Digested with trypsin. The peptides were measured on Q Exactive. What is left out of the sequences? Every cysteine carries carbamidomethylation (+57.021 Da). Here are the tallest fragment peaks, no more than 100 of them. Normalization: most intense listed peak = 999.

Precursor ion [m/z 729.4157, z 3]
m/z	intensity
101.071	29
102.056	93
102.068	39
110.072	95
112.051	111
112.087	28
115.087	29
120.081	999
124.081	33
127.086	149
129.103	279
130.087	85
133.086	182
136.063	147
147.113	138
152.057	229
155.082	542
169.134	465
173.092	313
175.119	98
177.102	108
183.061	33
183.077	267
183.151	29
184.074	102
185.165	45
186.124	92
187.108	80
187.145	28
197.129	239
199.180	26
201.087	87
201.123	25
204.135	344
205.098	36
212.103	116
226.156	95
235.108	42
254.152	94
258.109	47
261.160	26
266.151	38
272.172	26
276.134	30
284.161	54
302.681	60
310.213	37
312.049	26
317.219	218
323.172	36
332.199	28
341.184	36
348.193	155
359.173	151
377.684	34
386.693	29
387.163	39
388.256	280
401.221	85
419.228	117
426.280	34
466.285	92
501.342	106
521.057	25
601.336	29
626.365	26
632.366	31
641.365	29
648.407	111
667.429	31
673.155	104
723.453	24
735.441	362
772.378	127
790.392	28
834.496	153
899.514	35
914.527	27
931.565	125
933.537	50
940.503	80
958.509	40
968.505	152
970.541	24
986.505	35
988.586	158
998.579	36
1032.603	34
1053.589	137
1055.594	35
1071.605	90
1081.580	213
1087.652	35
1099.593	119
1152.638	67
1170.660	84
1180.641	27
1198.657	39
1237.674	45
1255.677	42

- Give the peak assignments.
  y1+ +K 147.113, y2+ +G 204.135, y3+ +L 317.219, y4+ +A 388.256, y5+ +L 501.342, y6+ +F 648.407, y7+ +S 735.441, y9+ +PV 931.565, y9++ 466.285, y10+ +G 988.586, y11+ +V 1087.652, b2+ +EA 201.087, b3+ +G 258.109, b7+ 790.392, b9+ +PV 986.505, b10+ +L 1099.593, b11+ +V 1198.657, b12+ +G 1255.677, y1-H2O+ 129.103, y1-NH3+ 130.087, y2-H2O+ 186.124, y2-NH3+ 187.108, y9-NH3+ 914.527, b2-H2O+ 183.077, b4-H2O+ 387.163, b7-H2O+ 772.378, b7-H2O++ 386.693, b9-H2O+ 968.505, b10-H2O+ 1081.580, b11-H2O+ 1180.641, b12-H2O+ 1237.674, a1+ 102.056, a2+ 173.092, a9+ 958.509, a11+ 1170.660, internal GP-CO 127.086, internal GP 155.082, internal PV-CO 169.134, internal GF-CO 177.102, internal PV 197.129, internal GF 205.098, internal SF 235.108, internal VGP 254.152, internal FL 261.160, internal PVS-H2O 266.151, internal FQ 276.134, internal PVS 284.161, internal PVL 310.213, internal FLA 332.199, internal GPVS 341.184, internal SFL 348.193, internal SFLA 419.228, Q immonium 101.071, R-NH3 immonium 112.087, F immonium 120.081

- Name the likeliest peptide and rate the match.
  EAGFQTRPVLVGPVSFLALGK (firm, 99%)

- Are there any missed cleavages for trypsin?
  None.